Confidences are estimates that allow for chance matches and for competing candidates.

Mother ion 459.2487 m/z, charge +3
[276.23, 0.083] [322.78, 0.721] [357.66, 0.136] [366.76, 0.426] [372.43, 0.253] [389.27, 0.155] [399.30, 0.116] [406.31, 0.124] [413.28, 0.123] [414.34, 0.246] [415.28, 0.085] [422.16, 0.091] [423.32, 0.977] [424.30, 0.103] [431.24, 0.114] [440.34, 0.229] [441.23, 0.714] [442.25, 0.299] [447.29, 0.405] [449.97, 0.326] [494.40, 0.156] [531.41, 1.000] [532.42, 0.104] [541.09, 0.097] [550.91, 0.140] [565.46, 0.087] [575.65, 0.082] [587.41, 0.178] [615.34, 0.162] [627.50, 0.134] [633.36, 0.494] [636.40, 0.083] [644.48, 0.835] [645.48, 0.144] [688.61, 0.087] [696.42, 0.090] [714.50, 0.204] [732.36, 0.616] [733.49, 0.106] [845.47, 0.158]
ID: TTTAEEVIAALEK
Confidence: 99%
Mods: none
Elemental formula: C59H102N14O23
Monoisotopic mass: 1374.7242 Da
Share of listed intensity explained: 68%
Precursor neutral mass: 1374.724 Da
Residues whose order the peaks leave open: T3-E6, E12-K13
Annotated peaks:
ion	m/z
y2	276.23
y6++	322.78
b7++	366.76
y7++	372.43
y3	389.27
b8-H2O++	414.34
b8++	423.32
b9-H2O++	449.97
b10++	494.40
y5	531.41
y5 13C	532.42
b11++	550.91
y11++	587.41
b12++ or b6-H2O	615.34
b6	633.36
y6	644.48
y6 13C	645.48
b7	732.36
b7 13C	733.49
b8	845.47

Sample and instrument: Experimental condition: run type: fraction series; organism: Methanosaeta and Candidatus Velamenicoccus archaeovorus (enrichment culture); material: cells; medium: methanogenic medium with limonene as carbon source; fraction: gel slice 10. For digestion, trypsin was used. Fragmentation: CID; instrument: LTQ Orbitrap Velos. MS2 resolution: low (0.5 m/z tolerance).